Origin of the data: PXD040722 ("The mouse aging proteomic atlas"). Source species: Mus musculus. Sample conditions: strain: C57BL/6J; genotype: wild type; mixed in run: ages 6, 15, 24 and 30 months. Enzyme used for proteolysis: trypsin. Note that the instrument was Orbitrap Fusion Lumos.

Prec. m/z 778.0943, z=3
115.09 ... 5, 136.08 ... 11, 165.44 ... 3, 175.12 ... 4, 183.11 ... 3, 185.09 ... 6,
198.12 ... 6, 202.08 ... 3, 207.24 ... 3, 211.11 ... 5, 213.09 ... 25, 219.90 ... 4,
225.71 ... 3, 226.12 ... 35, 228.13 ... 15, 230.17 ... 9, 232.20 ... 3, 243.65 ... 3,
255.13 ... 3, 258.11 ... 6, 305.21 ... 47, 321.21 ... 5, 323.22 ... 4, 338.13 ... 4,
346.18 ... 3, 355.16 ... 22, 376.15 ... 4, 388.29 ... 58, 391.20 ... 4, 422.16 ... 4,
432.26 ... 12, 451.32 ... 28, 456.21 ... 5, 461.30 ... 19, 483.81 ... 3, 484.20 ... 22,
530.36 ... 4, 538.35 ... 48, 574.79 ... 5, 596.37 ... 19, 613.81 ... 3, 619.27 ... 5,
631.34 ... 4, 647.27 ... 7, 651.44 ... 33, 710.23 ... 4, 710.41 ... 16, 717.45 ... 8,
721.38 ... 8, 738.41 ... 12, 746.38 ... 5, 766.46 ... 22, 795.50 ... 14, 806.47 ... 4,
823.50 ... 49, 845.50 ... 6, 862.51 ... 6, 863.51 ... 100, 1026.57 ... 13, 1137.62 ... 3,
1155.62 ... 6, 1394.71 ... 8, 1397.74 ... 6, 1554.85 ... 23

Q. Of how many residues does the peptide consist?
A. The peptide is 14 residues long.

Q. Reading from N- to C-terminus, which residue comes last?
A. The residue is lysine (K).

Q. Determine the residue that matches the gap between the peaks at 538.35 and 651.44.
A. Taking the difference yields 113.09, in agreement with leucine or isoleucine (L/I), residue mass 113.08.

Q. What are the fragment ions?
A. 451.32: y1 +K[TMTpro] | 538.35: y2 +S | 651.44: y3 +L | 766.46: y4 +D | 863.51: y5 +P | 432.26: y5++ | 1026.57: y6 +Y | 1155.62: y7 +E | 228.13: b2 +LN | 391.20: b3 +Y | 823.50: b4 +K[TMTpro] | 845.50: y5-H2O | 1394.71: y9-H2O | 746.38: y10-H2O++ | 211.11: b2-NH3 | 806.47: b4-NH3 | 795.50: a4 | 185.09: internal PD-CO | 198.12: internal PQ-CO | 213.09: internal PD | 226.12: internal PQ | 258.11: internal QE | 355.16: internal PQE | 376.15: internal YPD | 422.16: internal EEY | 484.20: internal PQEE | 530.36: internal K[TMTpro]P | 596.37: internal YK[TMTpro] | 647.27: internal PQEEY | 710.41: internal NYK[TMTpro] | 136.08: immonium Y | 305.21: intact tag

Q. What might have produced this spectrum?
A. LNYK[TMTpro]PQEEYPDLSK[TMTpro], 99%

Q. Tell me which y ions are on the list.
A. y1, y2, y3, y4, y5, y6 and y7.

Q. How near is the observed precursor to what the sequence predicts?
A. Calc. m/z 778.0942, error +0.1 ppm.

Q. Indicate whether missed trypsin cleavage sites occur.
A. No site was missed.

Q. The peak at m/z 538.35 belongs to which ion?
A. m/z 538.35 corresponds to y2, i.e. the last 2 residues (SK), charge 1+.